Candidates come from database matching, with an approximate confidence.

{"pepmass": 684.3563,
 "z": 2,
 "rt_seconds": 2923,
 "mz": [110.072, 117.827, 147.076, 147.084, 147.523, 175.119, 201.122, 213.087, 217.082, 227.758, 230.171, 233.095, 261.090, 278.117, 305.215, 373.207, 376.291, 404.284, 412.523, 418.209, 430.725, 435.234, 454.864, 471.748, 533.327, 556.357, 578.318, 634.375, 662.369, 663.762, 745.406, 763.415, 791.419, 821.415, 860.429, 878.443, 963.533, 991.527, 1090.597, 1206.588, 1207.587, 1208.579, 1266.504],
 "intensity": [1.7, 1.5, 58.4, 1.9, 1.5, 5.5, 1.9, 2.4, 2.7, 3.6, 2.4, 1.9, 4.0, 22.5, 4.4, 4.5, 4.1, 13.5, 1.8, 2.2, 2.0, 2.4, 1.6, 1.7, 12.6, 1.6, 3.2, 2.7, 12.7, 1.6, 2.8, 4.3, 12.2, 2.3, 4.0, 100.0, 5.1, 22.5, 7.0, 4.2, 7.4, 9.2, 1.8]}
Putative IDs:
* (+304.21)-VEETDIVMQ - very high, 99%
PTMs: a TMTpro tag on the N-terminus
Chemical formula: C52[13C]7H99N11[15N]2O21S
Calculated mass: 1366.6975 Da
Error: +0.4 ppm
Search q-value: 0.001
Protein: Cytoplasmic dynein 1 heavy chain 1 (DYNC1H1, Q14204)
Termini: one end was not made by the enzyme
Order taken from the database: none
Annotation: 147.08 [y1], 278.12 [y2], 404.28 [b1], 533.33 [b2], 662.37 [b3], 763.42 [b4], 878.44 [b5], 991.53 [b6], 1090.60 [b7], 261.09 [y2-NH3], 745.41 [b4-H2O], 860.43 [b5-H2O], 376.29 [a1], 634.38 [a3], 963.53 [a6], 217.08 [int TD], 305.22 [intact tag]

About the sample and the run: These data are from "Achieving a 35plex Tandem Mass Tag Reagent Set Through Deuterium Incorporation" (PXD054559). The sample was prepared from Homo sapiens. Conditions of this sample: material: cells. Proteolysis was carried out with trypsin. Fragment ions were generated by HCD.